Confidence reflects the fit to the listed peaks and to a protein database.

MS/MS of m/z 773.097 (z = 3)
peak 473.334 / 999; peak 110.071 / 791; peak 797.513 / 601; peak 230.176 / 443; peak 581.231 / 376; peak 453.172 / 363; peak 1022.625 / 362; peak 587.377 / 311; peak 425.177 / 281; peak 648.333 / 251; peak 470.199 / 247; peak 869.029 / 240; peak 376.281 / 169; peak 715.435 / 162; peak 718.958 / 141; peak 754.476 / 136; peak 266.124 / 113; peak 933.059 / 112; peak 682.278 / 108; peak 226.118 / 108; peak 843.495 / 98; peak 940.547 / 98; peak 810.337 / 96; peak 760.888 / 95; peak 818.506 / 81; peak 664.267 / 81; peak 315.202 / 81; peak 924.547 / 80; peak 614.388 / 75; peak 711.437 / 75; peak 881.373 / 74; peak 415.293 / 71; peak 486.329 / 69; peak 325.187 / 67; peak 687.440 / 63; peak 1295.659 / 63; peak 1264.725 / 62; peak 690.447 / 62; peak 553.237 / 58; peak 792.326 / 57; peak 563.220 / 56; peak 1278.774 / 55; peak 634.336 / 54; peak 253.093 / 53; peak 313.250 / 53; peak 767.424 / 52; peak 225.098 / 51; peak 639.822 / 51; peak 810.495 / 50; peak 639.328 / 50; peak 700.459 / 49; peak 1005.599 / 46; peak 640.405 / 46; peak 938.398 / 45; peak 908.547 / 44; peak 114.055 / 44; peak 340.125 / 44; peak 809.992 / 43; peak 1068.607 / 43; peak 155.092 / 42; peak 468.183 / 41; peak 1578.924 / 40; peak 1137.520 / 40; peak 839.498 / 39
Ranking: {"[+42.0106]-ASDHQTQAGK[+229.1629]PQPLNPK[+229.1629]": "99%"}
Modified residues: acetylation on the N-terminus, a TMT 6/10/11-plex tag on K10 and a TMT 6/10/11-plex tag on K17
Theoretical neutral mass: 2316.2592 Da
Share of listed intensity explained: 80%
Backbone bonds with an ion: 13 of 16
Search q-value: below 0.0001
Species: Mus musculus
Precursor neutral mass: 2316.269 Da
Stretches of unproven order: S2-H4, P11-Q12
What each peak is: 110.071 -> immonium H | 114.055 -> b1 | 225.098 -> internal-DH-CO | 226.118 -> internal-PQ | 253.093 -> internal-DH | 266.124 -> internal-HQ | 325.187 -> internal-PLN | 340.125 -> internal-SDH | 376.281 -> y1 | 425.177 -> a4 | 453.172 -> b4 | 468.183 -> internal-SDHQ | 473.334 -> y2 | 486.329 -> internal-AGK[+229.1629] | 553.237 -> a5 | 563.220 -> b5-H2O | 581.231 -> b5 | 587.377 -> y3 | 614.388 -> internal-QAGK[+229.1629] | 639.328 -> b10-H2O^2 | 639.822 -> b10-NH3^2 | 640.405 -> internal-GK[+229.1629]PQ | 648.333 -> b10^2 | 664.267 -> b6-H2O | 682.278 -> b6 | 690.447 -> y8^2 | 700.459 -> y4 | 718.958 -> y9^2 | 754.476 -> y10^2 | 760.888 -> b12^2 | 767.424 -> parent-NH3^3 | 792.326 -> b7-H2O | 797.513 -> y5 | 809.992 -> y11-NH3^2 | 810.337 -> b7 | 810.495 -> y11-NH3^2 13C | 818.506 -> y11^2 | 869.029 -> y12^2 | 881.373 -> b8 | 908.547 -> y6-NH3 | 924.547 -> y13-NH3^2 | 933.059 -> y13^2 | 938.398 -> b9 | 1005.599 -> y7-NH3 | 1022.625 -> y7 | 1295.659 -> b10

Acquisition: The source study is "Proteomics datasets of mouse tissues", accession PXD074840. Taxon: Mus musculus. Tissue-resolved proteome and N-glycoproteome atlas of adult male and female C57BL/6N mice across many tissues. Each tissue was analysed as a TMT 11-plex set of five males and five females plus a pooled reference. The sample: strain: C57BL/6N; sex: male and female mixed in TMT set. Proteins were proteolysed with trypsin. Instrument and fragmentation method: Orbitrap Exploris 240, HCD.